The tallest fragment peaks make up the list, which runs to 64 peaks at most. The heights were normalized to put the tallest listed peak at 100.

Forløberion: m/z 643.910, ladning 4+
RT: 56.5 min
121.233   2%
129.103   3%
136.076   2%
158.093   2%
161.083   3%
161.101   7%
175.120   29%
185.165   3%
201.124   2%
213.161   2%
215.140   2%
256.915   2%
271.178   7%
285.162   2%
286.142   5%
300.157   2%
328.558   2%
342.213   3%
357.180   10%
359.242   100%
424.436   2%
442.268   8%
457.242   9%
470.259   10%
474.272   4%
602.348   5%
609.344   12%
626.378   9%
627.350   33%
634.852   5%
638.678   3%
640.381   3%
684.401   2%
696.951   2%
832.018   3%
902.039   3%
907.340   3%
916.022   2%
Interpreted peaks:
y1 +R: 175.12
y6: 640.38
y16^2: 832.02
b2 +IV: 213.16
y1-17: 158.09
a2: 185.17
Likeliest peptide: IVLPFNLISAIGNIILIKPPITGR
Probability correct: 60%
Observed mass: 2571.611 Da

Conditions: The study covers Nitratidesulfovibrio vulgaris str. Hildenborough and Methanococcus maripaludis S2. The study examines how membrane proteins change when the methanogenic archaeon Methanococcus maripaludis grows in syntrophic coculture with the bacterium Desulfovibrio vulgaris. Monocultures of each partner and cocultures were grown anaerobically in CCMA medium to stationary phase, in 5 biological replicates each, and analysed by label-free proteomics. Experimental condition: material: whole cells; medium: CCMA medium, anaerobic, 37 °C; time: stationary phase. Protein digestion was performed with trypsin. Which instrument and fragmentation? Orbitrap Exploris 480 and HCD.